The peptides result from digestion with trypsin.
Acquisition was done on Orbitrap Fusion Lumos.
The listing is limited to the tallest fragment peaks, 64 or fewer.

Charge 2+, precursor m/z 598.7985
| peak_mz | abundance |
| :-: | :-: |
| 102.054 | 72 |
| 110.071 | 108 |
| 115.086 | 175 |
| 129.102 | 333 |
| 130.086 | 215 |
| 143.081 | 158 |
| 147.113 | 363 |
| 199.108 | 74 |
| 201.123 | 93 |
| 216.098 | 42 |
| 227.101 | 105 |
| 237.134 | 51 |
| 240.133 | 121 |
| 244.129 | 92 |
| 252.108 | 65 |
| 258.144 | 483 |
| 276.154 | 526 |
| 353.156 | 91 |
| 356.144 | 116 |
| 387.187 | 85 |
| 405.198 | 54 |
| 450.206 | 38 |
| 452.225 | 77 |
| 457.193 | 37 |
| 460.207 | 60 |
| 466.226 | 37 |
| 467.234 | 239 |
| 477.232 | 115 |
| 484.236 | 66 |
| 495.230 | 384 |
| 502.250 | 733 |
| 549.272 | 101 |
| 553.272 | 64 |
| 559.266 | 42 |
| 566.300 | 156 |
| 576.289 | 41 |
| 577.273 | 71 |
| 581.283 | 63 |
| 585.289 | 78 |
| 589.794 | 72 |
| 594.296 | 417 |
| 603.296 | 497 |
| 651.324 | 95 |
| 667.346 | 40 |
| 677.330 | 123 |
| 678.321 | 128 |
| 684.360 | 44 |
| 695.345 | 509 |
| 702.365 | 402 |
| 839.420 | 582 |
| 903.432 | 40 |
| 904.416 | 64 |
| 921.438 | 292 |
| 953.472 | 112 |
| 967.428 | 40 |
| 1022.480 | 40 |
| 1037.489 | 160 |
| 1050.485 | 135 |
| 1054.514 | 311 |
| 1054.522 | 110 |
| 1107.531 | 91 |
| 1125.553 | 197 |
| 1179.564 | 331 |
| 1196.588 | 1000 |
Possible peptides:
- AATNHVTPEEK [99%]
Elemental formula: C50H81N15O19
Matched intensity: 90%
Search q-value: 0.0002
Peak labels:
| m/z | ion |
|---|---|
| 147.11 | y1 |
| 276.15 | y2 |
| 405.20 | y3 |
| 502.25 | y4 |
| 603.30 | y5 |
| 702.37 | y6 |
| 839.42 | y7 |
| 953.47 | y8 |
| 477.23 | y8(2+) |
| 1054.51 | y9 |
| 1125.55 | y10 |
| 143.08 | b2 |
| 244.13 | b3 |
| 495.23 | b5 |
| 594.30 | b6 |
| 695.35 | b7 |
| 921.44 | b9 |
| 1050.49 | b10 |
| 129.10 | y1-H2O |
| 130.09 | y1-NH3 |
| 258.14 | y2-H2O |
| 387.19 | y3-H2O |
| 484.24 | y4-H2O |
| 585.29 | y5-H2O |
| 684.36 | y6-H2O |
| 1037.49 | y9-NH3 |
| 1107.53 | y10-H2O |
| 576.29 | b6-H2O |
| 577.27 | b6-NH3 |
| 677.33 | b7-H2O |
| 678.32 | b7-NH3 |
| 903.43 | b9-H2O |
| 904.42 | b9-NH3 |
| 115.09 | a2 |
| 467.23 | a5 |
| 566.30 | a6 |
| 667.35 | a7 |
| 589.79 | precursor-H2O(2+) |
| 1196.59 | precursor |
| 199.11 | TP internal |
| 201.12 | VT internal |
| 216.10 | TN internal |
| 227.10 | PE internal |
| 237.13 | HV internal |
| 252.11 | NH internal |
| 353.16 | TNH internal |
| 356.14 | PEE internal |
| 452.23 | TNHV internal |
| 457.19 | TPEE internal |
| 102.05 | imm(E) |
| 110.07 | imm(H) |